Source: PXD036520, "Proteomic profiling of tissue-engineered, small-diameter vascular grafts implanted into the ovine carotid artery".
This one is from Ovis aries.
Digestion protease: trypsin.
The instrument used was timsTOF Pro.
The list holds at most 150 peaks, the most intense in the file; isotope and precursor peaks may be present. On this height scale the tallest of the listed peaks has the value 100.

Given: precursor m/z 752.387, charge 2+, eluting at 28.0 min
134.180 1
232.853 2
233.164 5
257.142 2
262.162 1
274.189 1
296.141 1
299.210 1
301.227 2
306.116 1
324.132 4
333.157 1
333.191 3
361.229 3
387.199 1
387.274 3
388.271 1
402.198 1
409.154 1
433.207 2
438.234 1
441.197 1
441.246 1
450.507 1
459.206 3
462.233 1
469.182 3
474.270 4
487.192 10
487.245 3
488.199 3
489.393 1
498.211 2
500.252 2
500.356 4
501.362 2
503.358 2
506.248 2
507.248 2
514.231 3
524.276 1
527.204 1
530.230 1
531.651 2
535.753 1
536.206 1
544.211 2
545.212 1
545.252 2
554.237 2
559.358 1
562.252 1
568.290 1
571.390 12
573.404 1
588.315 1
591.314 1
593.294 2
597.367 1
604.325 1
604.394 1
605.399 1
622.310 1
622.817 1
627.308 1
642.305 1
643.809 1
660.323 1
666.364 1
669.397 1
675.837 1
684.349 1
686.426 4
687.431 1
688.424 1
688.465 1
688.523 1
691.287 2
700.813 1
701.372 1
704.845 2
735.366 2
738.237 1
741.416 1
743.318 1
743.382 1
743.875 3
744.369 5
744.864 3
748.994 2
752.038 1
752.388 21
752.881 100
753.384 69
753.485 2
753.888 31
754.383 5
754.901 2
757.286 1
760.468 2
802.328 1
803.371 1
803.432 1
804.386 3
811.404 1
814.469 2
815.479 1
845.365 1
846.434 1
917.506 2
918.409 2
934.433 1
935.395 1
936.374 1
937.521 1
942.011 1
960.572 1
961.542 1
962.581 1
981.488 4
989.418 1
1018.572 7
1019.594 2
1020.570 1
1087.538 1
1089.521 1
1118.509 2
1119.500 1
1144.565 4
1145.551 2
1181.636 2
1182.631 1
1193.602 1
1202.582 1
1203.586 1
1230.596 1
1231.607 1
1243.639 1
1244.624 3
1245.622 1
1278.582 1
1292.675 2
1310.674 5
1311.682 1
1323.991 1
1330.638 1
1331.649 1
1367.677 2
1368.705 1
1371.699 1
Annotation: 274.189 (y2 +VR); 387.274 (y3 +I); 500.356 (y4 +L); 571.390 (y5 +A); 960.572 (y8 +FQN); 324.132 (b3 +HGE); 487.192 (b4 +Y); 544.211 (b5 +G); 691.287 (b6 +F); 1230.596 (b11); 1292.675 (y11-NH3); 306.116 (b3-H2O); 469.182 (b4-H2O); 802.328 (b7-NH3); 296.141 (a3); 743.382 (precursor-H2O^2); 743.875 (precursor-NH3^2); 752.388 (precursor^2); 333.157 (internal-GFQ); 488.199 (b4 13C); 501.362 (y4 13C); 545.212 (b5 13C); 1231.607 (b11 13C)
Candidate: HGEYGFQNALIVR
Assignment confidence: 99%
Modified residues: none
Elemental formula: C68H102N20O19
Monoisotopic mass: 1502.7630 Da
Matched intensity: 17%
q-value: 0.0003
Neutral mass: 1502.759 Da
Stretches of unproven order: H1-E3, Q7-N8, V12-R13